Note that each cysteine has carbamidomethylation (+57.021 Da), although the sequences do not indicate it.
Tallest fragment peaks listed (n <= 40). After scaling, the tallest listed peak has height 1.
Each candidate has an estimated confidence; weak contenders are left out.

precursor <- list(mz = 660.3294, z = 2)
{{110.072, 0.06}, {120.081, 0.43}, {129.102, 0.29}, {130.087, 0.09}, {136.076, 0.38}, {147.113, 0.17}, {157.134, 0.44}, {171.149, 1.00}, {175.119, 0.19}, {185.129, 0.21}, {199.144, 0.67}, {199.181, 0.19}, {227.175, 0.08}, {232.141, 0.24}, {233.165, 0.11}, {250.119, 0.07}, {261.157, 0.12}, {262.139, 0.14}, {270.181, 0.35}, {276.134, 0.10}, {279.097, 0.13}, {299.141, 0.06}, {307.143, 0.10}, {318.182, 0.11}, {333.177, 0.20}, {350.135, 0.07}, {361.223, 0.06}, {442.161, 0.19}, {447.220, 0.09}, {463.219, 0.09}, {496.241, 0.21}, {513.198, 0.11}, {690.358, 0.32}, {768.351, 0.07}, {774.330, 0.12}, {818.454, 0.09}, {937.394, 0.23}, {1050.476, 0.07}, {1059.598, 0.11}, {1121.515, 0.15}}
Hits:
#1 VVAIYDYYADK (prob. 99%)
PTMs: none | Formula: C63H90N12O19 | Calculated monoisotopic mass: 1318.6445 Da | Precursor mass error: -0.2 ppm | Intensity explained: 67% | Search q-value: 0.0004 | Measured neutral mass: 1318.644 Da
Interpreted peaks:
147.11  y(1) +K
262.14  y(2) +D
333.18  y(3) +A
496.24  y(4) +Y
774.33  y(6) +DY
937.39  y(7) +Y
1050.48  y(8) +I
1121.52  y(9) +A
199.14  b(2) +VV
270.18  b(3) +A
129.10  y(1)-H2O
130.09  y(1)-NH3
171.15  a(2)
157.13  int. AI-CO
185.13  int. AI
279.10  int. YD
350.14  int. YAD
442.16  int. YDY
463.22  int. AIYD
513.20  int. DYYA
136.08  immonium Y

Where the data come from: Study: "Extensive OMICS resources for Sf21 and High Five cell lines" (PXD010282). Organisms in this study: Spodoptera frugiperda and Trichoplusia ni. Sample details: strain: Sf21; material: cells; extract: tryptic peptides, high pH reversed-phase prefractionated; method: MaxQuant Andromeda peak list, HCD FTMS. Proteins were subjected to digestion with trypsin. Where isotope peaks gave a fragment's charge, it was converted to its singly charged m/z.